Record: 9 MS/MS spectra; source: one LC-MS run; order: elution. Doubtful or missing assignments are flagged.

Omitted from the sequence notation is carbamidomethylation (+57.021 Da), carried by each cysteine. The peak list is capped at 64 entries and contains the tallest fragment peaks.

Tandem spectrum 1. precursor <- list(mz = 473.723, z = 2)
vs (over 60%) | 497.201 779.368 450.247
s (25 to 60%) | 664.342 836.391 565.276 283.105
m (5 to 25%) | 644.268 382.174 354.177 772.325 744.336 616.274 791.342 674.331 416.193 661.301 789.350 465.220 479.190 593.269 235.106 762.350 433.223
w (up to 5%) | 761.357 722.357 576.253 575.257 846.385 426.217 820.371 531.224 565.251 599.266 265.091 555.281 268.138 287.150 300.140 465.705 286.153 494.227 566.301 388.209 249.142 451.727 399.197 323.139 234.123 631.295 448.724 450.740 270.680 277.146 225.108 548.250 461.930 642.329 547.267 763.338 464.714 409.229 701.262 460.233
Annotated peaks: nothing assigned
Candidate peptides: no reliable match

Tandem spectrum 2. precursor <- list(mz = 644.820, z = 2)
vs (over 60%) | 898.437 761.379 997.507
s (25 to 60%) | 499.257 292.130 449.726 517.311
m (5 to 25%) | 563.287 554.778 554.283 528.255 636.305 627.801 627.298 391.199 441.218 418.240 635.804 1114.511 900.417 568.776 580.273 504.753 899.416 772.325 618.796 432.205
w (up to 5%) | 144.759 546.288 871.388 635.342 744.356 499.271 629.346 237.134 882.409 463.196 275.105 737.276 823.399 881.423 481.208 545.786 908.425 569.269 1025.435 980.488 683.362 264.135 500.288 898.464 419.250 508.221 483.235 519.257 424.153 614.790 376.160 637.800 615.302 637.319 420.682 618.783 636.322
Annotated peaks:
mz,ion
418.240,y3
517.311,y4
761.379,y6
898.437,y7
449.726,y7(2+)
997.507,y8
499.257,y8(2+)
563.287,y9(2+)
292.130,b2
391.199,b3
528.255,b4
772.325,b6
871.388,b7
1114.511,b9
500.288,y4-NH3
744.356,y6-NH3
881.423,y7-NH3
980.488,y8-NH3
554.283,y9-H2O(2+)
554.778,y9-NH3(2+)
275.105,b2-NH3
264.135,a2
635.804,p-H2O(2+)
636.305,p-NH3(2+)
237.134,int VH
481.208,int VHDE
Candidate peptides:
* YQVHDEVKDR - secure, 99%
Chemical formula: C55H85N17O19
Monoisotopic mass: 1287.6208 Da
Specificity: one end was not made by the enzyme
Order not shown by the fragments: D5-E6, K8-D9

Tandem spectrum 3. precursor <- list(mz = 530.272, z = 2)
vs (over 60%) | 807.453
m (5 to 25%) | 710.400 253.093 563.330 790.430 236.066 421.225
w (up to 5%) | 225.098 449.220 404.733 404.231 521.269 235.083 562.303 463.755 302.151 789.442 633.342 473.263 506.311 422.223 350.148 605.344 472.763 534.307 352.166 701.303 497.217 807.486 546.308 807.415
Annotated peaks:
mz,ion
506.311,y4
563.330,y5
710.400,y6
807.453,y7
404.231,y7(2+)
472.763,y8(2+)
253.093,b2
350.148,b3
497.217,b4
701.303,b6
546.308,y5-NH3
790.430,y7-NH3
235.083,b2-H2O
225.098,a2
521.269,p-H2O(2+)
302.151,int PFG
352.166,int FGF
449.220,int PFGF
562.303,int PFGFI
633.342,int PFGFIA
Candidate peptides:
* DHPFGFIAR - secure, 99%
Chemical formula: C50H70N14O12
Monoisotopic mass: 1058.5298 Da
Order not shown by the fragments: I7-R9

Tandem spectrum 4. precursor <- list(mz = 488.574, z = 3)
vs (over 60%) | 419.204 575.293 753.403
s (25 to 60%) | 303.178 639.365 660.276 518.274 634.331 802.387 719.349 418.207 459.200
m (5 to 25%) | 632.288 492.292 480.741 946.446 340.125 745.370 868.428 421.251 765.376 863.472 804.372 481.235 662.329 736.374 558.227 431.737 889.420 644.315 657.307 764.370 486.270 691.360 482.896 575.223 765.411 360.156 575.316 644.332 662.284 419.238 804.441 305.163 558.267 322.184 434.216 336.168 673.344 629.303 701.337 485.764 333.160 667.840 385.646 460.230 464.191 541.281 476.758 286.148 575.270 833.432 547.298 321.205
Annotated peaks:
mz,ion
303.178,y2
418.207,y3
632.288,y5
745.370,y6
802.387,y7
889.420,y8
946.446,y9
419.204,b3
518.274,b4
575.293,b5
662.329,b6
719.349,b7
558.267,b5-NH3
644.315,b6-H2O
701.337,b7-H2O
547.298,a5
634.331,a6
482.896,p-NH3(3+)
Candidate peptides:
* RFDVGSGLT(-18.01)MDQR - probable, 85%
* other - outside chance, 15%
Chemical formula: C61H98N20O20S
Monoisotopic mass: 1462.6987 Da
Order not shown by the fragments: R1-D3, T9-M10, Q12-R13

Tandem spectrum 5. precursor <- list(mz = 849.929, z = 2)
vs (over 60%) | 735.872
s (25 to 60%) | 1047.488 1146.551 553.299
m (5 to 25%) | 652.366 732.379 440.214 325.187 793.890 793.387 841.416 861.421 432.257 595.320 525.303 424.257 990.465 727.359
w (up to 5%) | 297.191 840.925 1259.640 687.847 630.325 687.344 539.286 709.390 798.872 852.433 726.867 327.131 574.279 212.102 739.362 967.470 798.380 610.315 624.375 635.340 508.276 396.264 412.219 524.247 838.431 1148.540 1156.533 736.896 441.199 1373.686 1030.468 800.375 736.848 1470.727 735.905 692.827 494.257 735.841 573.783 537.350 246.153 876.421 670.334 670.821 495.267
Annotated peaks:
mz,ion
246.153,y2
432.257,y4
595.320,y5
732.379,y6
861.421,y7
990.465,y8
1047.488,y9
524.247,y9(2+)
1146.551,y10
573.783,y10(2+)
1259.640,y11
630.325,y11(2+)
1373.686,y12
687.344,y12(2+)
1470.727,y13
735.872,y13(2+)
793.387,y14(2+)
440.214,b4
553.299,b5
652.366,b6
709.390,b7
838.431,b8
967.470,b9
727.359,b13(2+)
1030.468,y9-NH3
726.867,y13-H2O(2+)
635.340,b6-NH3
412.219,a4
525.303,a5
624.375,a6
840.925,p-H2O(2+)
841.416,p-NH3(2+)
212.102,int PN
325.187,int PNI
327.131,int DPN
424.257,int PNIV
610.315,int PNIVGE
687.847,y12(2+) iso1
793.890,y14(2+) iso1
Candidate peptides:
* LDPNIVGEEHYSVAR - secure, 99%
Chemical formula: C74H115N21O25
Monoisotopic mass: 1697.8373 Da
Specificity: one end was not made by the enzyme
Order not shown by the fragments: S12-V13, A14-R15

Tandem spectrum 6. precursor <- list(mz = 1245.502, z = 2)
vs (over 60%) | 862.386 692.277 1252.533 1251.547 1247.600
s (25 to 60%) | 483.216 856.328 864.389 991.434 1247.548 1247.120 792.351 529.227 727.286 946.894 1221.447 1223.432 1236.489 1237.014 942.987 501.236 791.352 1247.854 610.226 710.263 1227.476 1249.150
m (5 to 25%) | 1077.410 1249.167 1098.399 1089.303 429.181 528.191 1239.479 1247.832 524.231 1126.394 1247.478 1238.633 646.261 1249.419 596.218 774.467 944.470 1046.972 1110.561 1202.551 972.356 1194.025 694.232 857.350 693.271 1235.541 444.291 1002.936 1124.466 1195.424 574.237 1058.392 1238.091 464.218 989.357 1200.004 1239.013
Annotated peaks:
mz,ion
692.277,y5
791.352,y6
862.386,y7
991.434,y8
1251.547,y10
529.227,b5
989.357,b9
1239.479,b11
727.286,b7-H2O
856.328,b8-H2O
972.356,b9-NH3
1058.392,b10-H2O
1221.447,b11-H2O
1236.489,p-H2O(2+)
1237.014,p-NH3(2+)
Candidate peptides:
* ENN(+0.98)GIDTEDSYPYEAVDNQCR - favoured, 75%
* EN(+0.98)NGIDTEDSYPYEAVDNQCR - outside chance, 15%
These differ only in where the modification sits.

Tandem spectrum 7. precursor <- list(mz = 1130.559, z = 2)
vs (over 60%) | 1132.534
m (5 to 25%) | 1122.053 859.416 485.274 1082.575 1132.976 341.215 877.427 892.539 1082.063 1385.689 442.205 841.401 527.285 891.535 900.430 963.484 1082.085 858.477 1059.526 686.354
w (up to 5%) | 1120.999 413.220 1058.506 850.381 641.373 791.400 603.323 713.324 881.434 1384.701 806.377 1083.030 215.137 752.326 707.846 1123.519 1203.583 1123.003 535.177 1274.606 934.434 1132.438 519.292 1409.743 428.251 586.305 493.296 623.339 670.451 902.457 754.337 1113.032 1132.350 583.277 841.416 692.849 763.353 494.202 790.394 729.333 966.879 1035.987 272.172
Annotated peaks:
mz,ion
763.353,y8
850.381,y9
963.484,y10
442.205,b5
713.324,b8
841.416,b9
1409.743,b14
Candidate peptides:
* NAANAVGDKINEVISGSSAEANK via the M+1 peak - uncertain, 55%
* NAANAVGDKIN(+0.98)EVISGSSAEANK - outside chance, 10%
* other - outside chance, 35%
The 1 Da shift has two readings: isotope or deamidation.

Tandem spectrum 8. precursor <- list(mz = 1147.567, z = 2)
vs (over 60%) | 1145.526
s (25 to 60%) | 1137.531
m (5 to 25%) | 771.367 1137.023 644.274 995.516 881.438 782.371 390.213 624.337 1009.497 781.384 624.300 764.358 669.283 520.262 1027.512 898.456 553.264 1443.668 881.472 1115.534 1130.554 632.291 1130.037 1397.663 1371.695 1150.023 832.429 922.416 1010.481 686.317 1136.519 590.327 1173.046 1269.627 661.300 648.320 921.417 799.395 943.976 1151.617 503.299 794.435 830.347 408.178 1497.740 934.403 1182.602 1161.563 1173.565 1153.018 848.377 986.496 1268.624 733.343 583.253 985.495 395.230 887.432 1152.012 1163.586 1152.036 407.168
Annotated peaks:
mz,ion
390.213,y3
503.299,y4
590.327,y5
832.429,y8
1161.563,y12
1371.695,y14
407.168,b3
520.262,b4
648.320,b5
921.417,b8
1443.668,b14-NH3
1137.531,p-H2O(2+)
922.416,b8 iso1
Candidate peptides:
* QFMIQTGDPLGNGTGGQSIWGK via the M+2 peak - probable, 90%
Chemical formula: C100H154N28O32S
Monoisotopic mass: 2291.1005 Da
Order not shown by the fragments: Q1-M3, T6-D8, P9-L10, G11-T14, G15-Q17, W20-K22

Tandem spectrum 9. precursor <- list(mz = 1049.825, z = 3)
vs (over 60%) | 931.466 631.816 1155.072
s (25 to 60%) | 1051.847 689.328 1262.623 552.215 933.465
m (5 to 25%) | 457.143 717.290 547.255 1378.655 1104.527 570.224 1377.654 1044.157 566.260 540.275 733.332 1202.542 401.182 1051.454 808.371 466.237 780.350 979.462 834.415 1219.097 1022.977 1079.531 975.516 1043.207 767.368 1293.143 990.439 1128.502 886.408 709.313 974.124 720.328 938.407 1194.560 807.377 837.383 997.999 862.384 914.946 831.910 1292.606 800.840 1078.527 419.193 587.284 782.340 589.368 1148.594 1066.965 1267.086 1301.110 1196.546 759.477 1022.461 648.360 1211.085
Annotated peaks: nothing assigned
Candidate peptides: not identified

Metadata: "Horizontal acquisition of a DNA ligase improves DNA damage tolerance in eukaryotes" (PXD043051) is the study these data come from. The biological source of the sample is Adineta vaga. Bdelloid rotifer Adineta vaga was exposed to X-ray radiation and its soluble proteome was compared with non-irradiated animals at several times after irradiation. The aim was to find proteins induced by ionizing radiation, such as a horizontally acquired DNA ligase. Sample details: material: whole animal soluble protein extract. The peptides come from proteins digested with trypsin. MS instrument: timsTOF Pro.